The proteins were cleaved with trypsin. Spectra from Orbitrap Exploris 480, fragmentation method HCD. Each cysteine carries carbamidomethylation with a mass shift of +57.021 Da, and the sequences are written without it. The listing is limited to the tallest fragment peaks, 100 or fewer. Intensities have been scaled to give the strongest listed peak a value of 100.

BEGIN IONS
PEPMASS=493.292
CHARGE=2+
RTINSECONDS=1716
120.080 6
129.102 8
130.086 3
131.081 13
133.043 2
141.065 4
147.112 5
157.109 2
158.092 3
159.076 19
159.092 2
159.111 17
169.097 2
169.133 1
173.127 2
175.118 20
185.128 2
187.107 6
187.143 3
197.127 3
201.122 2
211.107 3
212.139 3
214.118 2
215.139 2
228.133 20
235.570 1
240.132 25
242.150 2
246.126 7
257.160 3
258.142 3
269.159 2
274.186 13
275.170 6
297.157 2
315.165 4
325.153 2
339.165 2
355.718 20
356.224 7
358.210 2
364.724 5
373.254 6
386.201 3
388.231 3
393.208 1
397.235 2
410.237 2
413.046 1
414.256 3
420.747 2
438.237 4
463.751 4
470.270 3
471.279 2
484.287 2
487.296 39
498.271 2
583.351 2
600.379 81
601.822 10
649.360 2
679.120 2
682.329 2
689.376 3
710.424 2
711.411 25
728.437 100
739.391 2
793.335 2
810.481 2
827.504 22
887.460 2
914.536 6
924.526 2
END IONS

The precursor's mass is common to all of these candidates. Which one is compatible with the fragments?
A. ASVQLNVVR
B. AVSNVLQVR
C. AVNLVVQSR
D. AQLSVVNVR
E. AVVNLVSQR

Final answer: A, ASVQLNVVR.

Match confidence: 0.99
Annotated peaks:
- 131.081: a(2)
- 141.065: b(2)-H2O
- 157.109: y(1)-H2O
- 158.092: y(1)-NH3
- 159.076: b(2)
- 159.111: int. SV-CO
- 169.097: int. SV-H2O
- 175.118: y(1)
- 187.107: int. SV
- 214.118: int. NV
- 228.133: int. VQ
- 240.132: b(3)-H2O
- 242.150: int. QL
- 257.160: y(2)-NH3
- 258.142: b(3)
- 274.186: y(2)
- 315.165: int. SVQ
- 356.224: y(3)-NH3
- 364.724: y(6)++
- 373.254: y(3)
- 386.201: b(4)
- 414.256: y(7)++
- 470.270: y(4)-NH3
- 484.287: precursor-H2O++
- 487.296: y(4)
- 583.351: y(5)-NH3
- 600.379: y(5)
- 711.411: y(6)-NH3
- 728.437: y(6)
- 810.481: y(7)-NH3
- 827.504: y(7)
- 914.536: y(8)